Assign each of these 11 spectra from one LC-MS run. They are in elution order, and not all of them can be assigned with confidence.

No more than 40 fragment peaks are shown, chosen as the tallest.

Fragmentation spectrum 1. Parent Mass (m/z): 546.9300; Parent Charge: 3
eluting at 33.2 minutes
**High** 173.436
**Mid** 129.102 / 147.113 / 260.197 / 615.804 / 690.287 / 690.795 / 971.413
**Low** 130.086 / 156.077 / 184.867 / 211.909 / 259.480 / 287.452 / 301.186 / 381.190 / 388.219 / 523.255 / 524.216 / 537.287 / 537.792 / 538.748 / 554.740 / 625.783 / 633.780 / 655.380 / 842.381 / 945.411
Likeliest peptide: AAEHN(deam)GAPDRTEEIK [0.85]
Mass error: +2.2 ppm
Matched intensity: 37%
Bonds covered: 6 of 14
Marked peaks:
m/z 129.102: y1-H2O
m/z 130.086: y1-NH3
m/z 147.113: y1
m/z 260.197: y2
m/z 388.219: y6^2
m/z 524.216: b5
m/z 615.804: y11^2
m/z 625.783: b12^2
m/z 690.287: b13^2
m/z 690.795: b13^2 M+1

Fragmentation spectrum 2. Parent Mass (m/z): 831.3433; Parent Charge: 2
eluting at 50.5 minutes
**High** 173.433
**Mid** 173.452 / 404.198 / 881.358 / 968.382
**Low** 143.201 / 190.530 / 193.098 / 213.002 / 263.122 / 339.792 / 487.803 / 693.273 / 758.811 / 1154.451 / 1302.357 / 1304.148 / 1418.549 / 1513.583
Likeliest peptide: GYESASVSSTC(cam)EPC(cam)K [0.90]
Mass error: +0.7 ppm
Matched intensity: 28%
Bonds covered: 4 of 14
Termini: one end was not made by the enzyme
Marked peaks:
m/z 193.098: a2
m/z 404.198: y3
m/z 693.273: y5
m/z 881.358: y7
m/z 968.382: y8

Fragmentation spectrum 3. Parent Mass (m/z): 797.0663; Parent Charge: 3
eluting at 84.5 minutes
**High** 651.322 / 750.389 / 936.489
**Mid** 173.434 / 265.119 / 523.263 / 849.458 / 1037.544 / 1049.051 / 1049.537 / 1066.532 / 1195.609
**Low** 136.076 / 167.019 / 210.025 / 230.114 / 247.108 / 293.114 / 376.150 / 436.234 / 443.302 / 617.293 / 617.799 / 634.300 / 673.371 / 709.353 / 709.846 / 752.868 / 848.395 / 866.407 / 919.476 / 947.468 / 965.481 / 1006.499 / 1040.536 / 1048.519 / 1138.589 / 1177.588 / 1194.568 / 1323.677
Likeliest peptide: YLKLWDTETGQC(cam)ISRFTNR selected as M+1 [0.30]; alternatively GFSHASSLQAHHSVHTGEKPFK [0.05]
The fragments do not clearly separate these candidates.
Marked peaks, assuming the first:
m/z 136.076: Y immonium
m/z 848.395: b14^2
m/z 1049.537: b8

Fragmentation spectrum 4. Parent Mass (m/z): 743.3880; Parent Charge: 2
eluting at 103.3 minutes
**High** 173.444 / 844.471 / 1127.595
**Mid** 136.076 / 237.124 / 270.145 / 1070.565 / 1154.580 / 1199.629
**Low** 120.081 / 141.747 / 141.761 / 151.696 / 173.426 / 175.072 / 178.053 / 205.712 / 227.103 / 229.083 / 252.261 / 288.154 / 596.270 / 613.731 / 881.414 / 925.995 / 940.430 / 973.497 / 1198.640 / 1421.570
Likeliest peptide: SSLAGPEPSLTWAR(me) [0.35]
Marked peaks:
m/z 175.072: b2
m/z 227.103: int. PE
m/z 270.145: b3-H2O
m/z 288.154: b3
m/z 844.471: y7
m/z 973.497: y8
m/z 1070.565: y9
m/z 1127.595: y10
m/z 1198.640: y11

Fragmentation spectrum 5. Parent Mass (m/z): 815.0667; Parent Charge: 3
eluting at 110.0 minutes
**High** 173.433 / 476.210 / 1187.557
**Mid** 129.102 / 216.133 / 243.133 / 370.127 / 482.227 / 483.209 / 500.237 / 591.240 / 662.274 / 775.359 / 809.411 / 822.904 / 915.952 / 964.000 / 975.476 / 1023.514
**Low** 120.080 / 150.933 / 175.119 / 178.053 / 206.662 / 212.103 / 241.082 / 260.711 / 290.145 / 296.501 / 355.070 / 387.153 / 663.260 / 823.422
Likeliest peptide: QEELLGELESKPDTVIAN(deam)GEDR [0.99]
Mass error: +0.8 ppm
Matched intensity: 64%
Bonds covered: 12 of 21
Marked peaks:
m/z 175.119: y1
m/z 216.133: int. SK
m/z 241.082: b2-NH3
m/z 243.133: int. EL
m/z 290.145: y2
m/z 370.127: b3-NH3
m/z 387.153: b3
m/z 476.210: y4
m/z 482.227: b4-H2O
m/z 483.209: b4-NH3
m/z 500.237: b4
m/z 591.240: y5
m/z 662.274: y6
m/z 775.359: y7
m/z 822.904: y15^2
m/z 915.952: y17^2
m/z 975.476: y9
m/z 1023.514: b9-H2O
m/z 1187.557: y11

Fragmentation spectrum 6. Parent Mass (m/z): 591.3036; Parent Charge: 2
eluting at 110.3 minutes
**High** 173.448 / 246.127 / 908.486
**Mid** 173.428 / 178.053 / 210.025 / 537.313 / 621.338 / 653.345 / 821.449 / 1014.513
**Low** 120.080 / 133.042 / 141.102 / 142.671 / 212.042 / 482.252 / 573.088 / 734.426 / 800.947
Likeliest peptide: C(cam)ISSLAEVFR [0.90]
Mass error: +1.4 ppm
Matched intensity: 48%
Bonds covered: 4 of 9
Termini: one end was not made by the enzyme
Marked peaks:
m/z 120.080: F immonium
m/z 133.042: a1
m/z 246.127: a2
m/z 621.338: y5
m/z 734.426: y6
m/z 821.449: y7
m/z 908.486: y8

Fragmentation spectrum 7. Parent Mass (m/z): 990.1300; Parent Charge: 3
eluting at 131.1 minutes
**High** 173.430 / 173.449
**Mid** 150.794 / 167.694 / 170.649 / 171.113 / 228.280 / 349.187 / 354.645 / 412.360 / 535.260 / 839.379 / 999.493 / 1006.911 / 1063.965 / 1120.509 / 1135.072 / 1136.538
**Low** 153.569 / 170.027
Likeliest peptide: GLAESSLALLMDNSGEQDAASEDKWSSR selected as M+1 [0.60]
Marked peaks:
m/z 171.113: b2
m/z 349.187: y3
m/z 535.260: y4
m/z 1006.911: y18^2
m/z 1136.538: y10

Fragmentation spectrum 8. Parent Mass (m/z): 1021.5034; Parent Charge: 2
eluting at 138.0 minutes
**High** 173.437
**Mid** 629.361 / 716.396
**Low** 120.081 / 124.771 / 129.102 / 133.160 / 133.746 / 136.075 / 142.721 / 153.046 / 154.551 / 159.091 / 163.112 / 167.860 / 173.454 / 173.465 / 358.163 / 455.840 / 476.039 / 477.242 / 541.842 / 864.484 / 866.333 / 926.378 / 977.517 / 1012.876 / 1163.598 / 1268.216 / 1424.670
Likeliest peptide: LEDFLMESVNFSPANLSK selected as M+1 [0.90]
Matched intensity: 30%
Bonds covered: 5 of 17
Marked peaks:
m/z 120.081: F immonium
m/z 129.102: y1-H2O
m/z 358.163: b3
m/z 629.361: y6
m/z 716.396: y7
m/z 977.517: y9
m/z 1163.598: y11

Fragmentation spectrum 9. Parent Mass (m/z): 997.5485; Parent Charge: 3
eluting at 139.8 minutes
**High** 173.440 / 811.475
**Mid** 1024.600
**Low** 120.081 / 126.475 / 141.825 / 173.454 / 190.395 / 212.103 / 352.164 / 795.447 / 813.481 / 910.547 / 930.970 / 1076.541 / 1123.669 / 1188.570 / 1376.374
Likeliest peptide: LILAEAM(ox)MEGLPVPNSALVNVPAAQAVVR selected as M+1 [0.30]; alternatively LILAEAMM(ox)EGLPVPNSALVNVPAAQAVVR selected as M+1 [0.30]
The site of the modification is ambiguous.
Marked peaks, assuming the first:
m/z 811.475: y8
m/z 910.547: y9
m/z 1024.600: y10
m/z 1123.669: y11

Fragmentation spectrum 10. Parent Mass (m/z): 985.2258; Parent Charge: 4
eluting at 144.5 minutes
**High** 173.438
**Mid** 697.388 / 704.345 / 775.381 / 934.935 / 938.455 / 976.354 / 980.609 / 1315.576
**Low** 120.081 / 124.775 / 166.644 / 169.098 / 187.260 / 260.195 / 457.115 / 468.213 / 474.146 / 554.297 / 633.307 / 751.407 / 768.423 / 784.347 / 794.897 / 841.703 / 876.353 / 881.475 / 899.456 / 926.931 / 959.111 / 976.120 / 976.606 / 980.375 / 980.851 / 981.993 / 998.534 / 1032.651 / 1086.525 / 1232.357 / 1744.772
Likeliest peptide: QLQDLVAMVQDDDATQVVVPAASNLDDFYAAEEDIK selected as M+1 [0.90]
Matched intensity: 41%
Bonds covered: 11 of 35
Marked peaks:
m/z 120.081: F immonium
m/z 260.195: y2
m/z 468.213: b4-NH3
m/z 474.146: int. QDDD
m/z 554.297: int. PAASNL
m/z 633.307: y5
m/z 697.388: b6
m/z 704.345: y6
m/z 751.407: b7-NH3
m/z 768.423: b7
m/z 775.381: y7
m/z 899.456: b8
m/z 934.935: y17^2
m/z 938.455: y8
m/z 998.534: b9
m/z 1315.576: y11

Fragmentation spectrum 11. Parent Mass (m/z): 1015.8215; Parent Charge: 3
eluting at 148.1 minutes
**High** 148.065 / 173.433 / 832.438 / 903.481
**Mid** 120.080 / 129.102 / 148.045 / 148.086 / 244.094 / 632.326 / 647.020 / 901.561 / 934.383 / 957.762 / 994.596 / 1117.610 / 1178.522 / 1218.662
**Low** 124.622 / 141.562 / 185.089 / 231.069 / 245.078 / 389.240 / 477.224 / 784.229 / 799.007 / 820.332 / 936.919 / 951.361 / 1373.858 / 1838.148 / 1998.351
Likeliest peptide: FGNDLSDAMQVLDEGSFTTLASLNELEK selected as M+1 [0.90]
Matched intensity: 47%
Bonds covered: 7 of 27
Marked peaks:
m/z 120.080: F immonium
m/z 129.102: y1-H2O
m/z 244.094: int. NE
m/z 245.078: int. DE
m/z 389.240: y3
m/z 632.326: y5
m/z 832.438: y7
m/z 903.481: y8
m/z 1117.610: y10
m/z 1178.522: b11
m/z 1218.662: y11

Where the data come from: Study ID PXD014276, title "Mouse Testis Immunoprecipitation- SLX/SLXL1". Taxon: Mus musculus. Immunoprecipitation of SLX/SLXL1 from mouse testis lysate followed by mass spectrometry. Testes from wild type, Slx knockout, Slxl1 knockout and double knockout males were compared to identify interacting proteins. Enzyme: trypsin. Fragmentation was carried out by HCD.